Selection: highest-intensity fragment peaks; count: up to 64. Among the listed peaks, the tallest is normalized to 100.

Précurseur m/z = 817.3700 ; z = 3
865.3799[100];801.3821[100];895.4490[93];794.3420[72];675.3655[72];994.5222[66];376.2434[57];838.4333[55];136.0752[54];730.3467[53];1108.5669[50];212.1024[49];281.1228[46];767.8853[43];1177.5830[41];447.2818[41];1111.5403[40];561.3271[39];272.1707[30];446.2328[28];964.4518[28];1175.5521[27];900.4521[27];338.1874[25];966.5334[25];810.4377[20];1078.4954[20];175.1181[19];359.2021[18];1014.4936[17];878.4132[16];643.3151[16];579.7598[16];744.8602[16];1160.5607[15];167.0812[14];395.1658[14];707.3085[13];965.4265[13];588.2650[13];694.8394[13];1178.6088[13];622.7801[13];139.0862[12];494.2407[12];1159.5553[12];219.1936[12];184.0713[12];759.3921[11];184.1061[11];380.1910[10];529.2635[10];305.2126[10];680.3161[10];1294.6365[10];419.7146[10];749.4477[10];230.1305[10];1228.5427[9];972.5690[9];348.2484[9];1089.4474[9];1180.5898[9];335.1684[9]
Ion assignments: 175.12: y1, 272.17: y2, 359.20: y3, 446.23: y4, 707.31: y6, 794.34: y7, 865.38: y8, 964.45: y9, 1078.50: y10, 1175.55: y11, 588.27: y11^2, 376.24: b1, 447.28: b2, 561.33: b3, 675.37: b4, 838.43: b5, 895.45: b6, 994.52: b7, 1108.57: b8, 529.26: y5-CH4SO, 643.32: y6-CH4SO, 730.35: y7-CH4SO, 801.38: y8-CH4SO, 900.45: y9-CH4SO, 1014.49: y10-CH4SO, 1111.54: y11-CH4SO, 579.76: y11-NH3^2, 622.78: y12-H3PO4^2, 878.41: b6-NH3, 1177.58: b9-H3PO4, 348.25: a1, 810.44: a5, 966.53: a7, 184.11: int. PN-CO, 212.10: int. PN, 136.08: Y immonium, 305.21: tag ion
Peptide matches: {"[iTRAQ8plex]-AANNYGVNS[Phospho]PNVASNM[Oxidation]SSPR": "high"}
Mods: an iTRAQ 8-plex tag on the N-terminus, phosphorylation on S9 and oxidation on M16; Formula: C90[13C]7H157N31[15N]O38PS; Precursor neutral mass: 2449.088 Da

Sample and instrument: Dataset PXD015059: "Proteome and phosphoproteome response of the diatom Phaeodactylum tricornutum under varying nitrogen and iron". Sample origin: Phaeodactylum tricornutum. Analysis was carried out on LTQ Orbitrap Velos.